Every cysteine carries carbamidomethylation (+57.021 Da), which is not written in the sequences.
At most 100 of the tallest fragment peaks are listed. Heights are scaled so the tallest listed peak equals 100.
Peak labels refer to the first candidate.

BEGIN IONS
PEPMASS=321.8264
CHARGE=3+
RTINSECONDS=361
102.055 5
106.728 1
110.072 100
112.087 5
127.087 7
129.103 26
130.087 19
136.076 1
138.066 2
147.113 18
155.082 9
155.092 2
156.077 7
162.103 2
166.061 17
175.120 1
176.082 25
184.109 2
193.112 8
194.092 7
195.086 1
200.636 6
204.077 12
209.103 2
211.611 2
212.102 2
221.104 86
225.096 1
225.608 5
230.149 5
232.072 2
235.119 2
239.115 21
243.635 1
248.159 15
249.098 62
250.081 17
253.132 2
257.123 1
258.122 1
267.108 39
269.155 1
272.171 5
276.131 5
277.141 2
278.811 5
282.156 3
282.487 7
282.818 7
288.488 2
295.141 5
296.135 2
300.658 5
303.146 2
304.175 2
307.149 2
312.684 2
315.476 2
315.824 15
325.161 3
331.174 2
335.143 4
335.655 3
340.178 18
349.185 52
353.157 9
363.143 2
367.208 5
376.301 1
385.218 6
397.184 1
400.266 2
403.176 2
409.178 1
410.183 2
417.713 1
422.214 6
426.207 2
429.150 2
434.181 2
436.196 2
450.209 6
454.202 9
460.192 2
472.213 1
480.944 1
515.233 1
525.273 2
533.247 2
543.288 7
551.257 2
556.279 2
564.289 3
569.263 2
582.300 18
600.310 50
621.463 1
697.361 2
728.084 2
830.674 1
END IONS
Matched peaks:
y1	147.113
y2	248.159
y3	385.218
y3++	193.112
y4++	243.635
y5	543.288
y6	600.310
y6++	300.658
y7	697.361
y7++	349.185
y8++	417.713
y8+++	278.811
b2	267.108
b8++	409.178
y1-H2O	129.103
y1-NH3	130.087
y2-H2O	230.149
y3-H2O	367.208
y3-H2O++	184.109
y4-NH3++	235.119
y5-H2O	525.273
y6-H2O	582.300
y7-H2O++	340.178
b2-H2O	249.098
b4-H2O	403.176
b5-H2O	460.192
a1	102.055
a2	239.115
p-H2O+++	315.824
internal-PG-CO	127.087
internal-PG	155.082
internal-PGG	212.102
internal-GTH	296.135
internal-GGTH	353.157
internal-GTHT	397.184
internal-PGGTH	450.209
internal-PGGTHT	551.257
imm H	110.072
Interpretation: EHPGGTHTK
Reliability: 0.99
Mods: none | Formula: C40H62N14O14 | Bond coverage: 8 of 8 | Protein: Corepressor interacting with RBPJ 1 (CIR1, Q86X95) | Order taken from the database: none

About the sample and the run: Origin (species): Homo sapiens. Peptides were generated by digestion with trypsin. Fragmentation | HCD.